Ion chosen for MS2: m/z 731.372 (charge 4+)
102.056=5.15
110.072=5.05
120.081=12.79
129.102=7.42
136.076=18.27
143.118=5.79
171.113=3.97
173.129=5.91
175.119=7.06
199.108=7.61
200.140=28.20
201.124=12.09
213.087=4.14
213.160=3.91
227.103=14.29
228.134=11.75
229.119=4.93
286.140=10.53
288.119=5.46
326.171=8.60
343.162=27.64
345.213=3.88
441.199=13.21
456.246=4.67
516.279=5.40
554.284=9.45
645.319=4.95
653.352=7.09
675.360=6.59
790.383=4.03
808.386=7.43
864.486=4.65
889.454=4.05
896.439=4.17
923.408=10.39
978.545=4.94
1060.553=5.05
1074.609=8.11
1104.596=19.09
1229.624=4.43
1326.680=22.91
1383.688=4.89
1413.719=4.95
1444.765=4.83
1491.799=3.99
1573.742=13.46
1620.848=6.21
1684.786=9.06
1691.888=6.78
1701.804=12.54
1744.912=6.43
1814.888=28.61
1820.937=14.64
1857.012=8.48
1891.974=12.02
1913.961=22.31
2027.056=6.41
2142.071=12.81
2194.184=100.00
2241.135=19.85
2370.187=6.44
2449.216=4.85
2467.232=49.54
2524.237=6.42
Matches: {"(cam)-GLDIPEVDLVIQC(cam)SPPKDVDSYIHR": "70%", "anything else": "30%"}
Measured neutral mass: 2921.459 Da
Peak identities: 2467.232 [y21]; 1814.888 [y15]; 200.140 [a2]; 343.162 [b3]; 1326.680 [y11]; 1913.961 [y16]; 2241.135 [y19]; 136.076 [immonium Y]; 227.103 [int. PE]; 1573.742 [y13]; 441.199 [int. PEVD]; 2142.071 [y18]; 1701.804 [y14]; 201.124 [int. LD-CO]; 228.134 [b2]; 554.284 [int. PEVDL]; 1684.786 [y14-NH3]; 326.171 [int. DIP]; 199.108 [int. PE-CO]; 653.352 [int. PEVDLV]; 175.119 [y1]; 675.360 [y5]; 2370.187 [y20]; 2027.056 [y17]; 102.056 [immonium E]; 110.072 [immonium H]; 1413.719 [y12]; 229.119 [int. LD]; 2449.216 [y21-H2O]; 456.246 [b4]; 1229.624 [y10]; 896.439 [b8]; 889.454 [y7]; 790.383 [y6]; 213.160 [int. LV]

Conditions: The sample originates from Gallus gallus. Sample details: material: mitotic chromosome scaffold; silac mix: SMC2 on versus SMC2 off. The proteins were cleaved with trypsin. MS instrument: LTQ Orbitrap Velos.